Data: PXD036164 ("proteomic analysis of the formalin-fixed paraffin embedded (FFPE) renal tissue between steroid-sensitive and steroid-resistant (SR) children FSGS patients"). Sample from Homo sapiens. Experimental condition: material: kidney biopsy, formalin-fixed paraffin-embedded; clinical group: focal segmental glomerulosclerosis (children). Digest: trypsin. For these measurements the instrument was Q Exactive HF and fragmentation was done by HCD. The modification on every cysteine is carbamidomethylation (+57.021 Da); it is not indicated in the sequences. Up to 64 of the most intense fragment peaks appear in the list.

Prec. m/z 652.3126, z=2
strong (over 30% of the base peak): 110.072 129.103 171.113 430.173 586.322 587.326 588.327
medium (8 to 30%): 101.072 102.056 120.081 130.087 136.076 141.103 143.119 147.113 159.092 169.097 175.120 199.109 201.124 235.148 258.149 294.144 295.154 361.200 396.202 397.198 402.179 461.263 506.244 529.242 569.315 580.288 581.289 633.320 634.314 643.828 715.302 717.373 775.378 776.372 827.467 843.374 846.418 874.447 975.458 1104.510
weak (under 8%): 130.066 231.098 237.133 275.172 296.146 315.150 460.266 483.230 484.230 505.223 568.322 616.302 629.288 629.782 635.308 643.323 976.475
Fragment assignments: y1+ +K (147.113); y2+ +Q (275.172); y6+ (775.378); y7+ +V (874.447); b3+ +[Formyl]-TYH (430.173); b4+ +V (529.242); b6+ +GE (715.302); b7+ +Q (843.374); y1-H2O+ (129.103); y1-NH3+ (130.087); y2-NH3+ (258.149); a1+ (102.056); a3+ (402.179); imm(Q) (101.072); imm(H) (110.072); imm(Y) (136.076); imm(W) (159.092)
What it could be:
1. [Formyl]-TYHVGEQWQK: moderate, 80%
Neutral mass: 1302.611 Da